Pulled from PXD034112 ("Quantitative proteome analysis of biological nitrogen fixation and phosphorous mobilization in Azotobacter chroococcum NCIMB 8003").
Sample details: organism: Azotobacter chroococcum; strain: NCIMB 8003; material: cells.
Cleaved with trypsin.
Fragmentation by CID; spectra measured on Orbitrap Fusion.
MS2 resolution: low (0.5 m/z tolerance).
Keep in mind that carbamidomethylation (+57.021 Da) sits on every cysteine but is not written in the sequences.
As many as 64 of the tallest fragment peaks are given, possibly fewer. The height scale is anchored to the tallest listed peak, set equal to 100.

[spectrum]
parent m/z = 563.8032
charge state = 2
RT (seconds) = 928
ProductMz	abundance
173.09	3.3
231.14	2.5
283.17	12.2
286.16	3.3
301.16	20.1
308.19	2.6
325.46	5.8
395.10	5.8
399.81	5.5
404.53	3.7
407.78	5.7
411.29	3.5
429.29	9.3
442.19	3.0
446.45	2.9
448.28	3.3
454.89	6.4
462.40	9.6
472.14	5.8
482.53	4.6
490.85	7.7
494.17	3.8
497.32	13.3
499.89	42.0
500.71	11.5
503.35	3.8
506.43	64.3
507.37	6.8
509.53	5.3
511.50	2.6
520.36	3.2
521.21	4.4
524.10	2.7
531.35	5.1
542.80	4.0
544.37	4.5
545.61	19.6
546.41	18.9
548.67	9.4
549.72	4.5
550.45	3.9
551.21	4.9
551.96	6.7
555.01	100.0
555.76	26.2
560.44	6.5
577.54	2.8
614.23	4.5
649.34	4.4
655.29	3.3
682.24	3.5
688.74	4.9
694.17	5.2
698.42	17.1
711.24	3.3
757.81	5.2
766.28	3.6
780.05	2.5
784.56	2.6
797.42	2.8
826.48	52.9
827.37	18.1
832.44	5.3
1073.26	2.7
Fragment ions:
283.17	y3-H2O
301.16	y3
411.29	y4-H2O
429.29	y4
472.14	b4
497.32	y9-H2O++
506.43	y9++
551.21	b5-H2O
555.01	parent-H2O++
555.76	parent-NH3++
655.29	y6
698.42	b6
784.56	y7
826.48	b7
827.37	b7 iso1
Candidate: DAREPEKPGK
Confidence in the match: near certain, 99%
Mods: none
Share of listed intensity explained: 54%
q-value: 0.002
Precursor neutral mass: 1125.592 Da
Residues the ladder does not order: A2-R3, P5-E6, P8-K10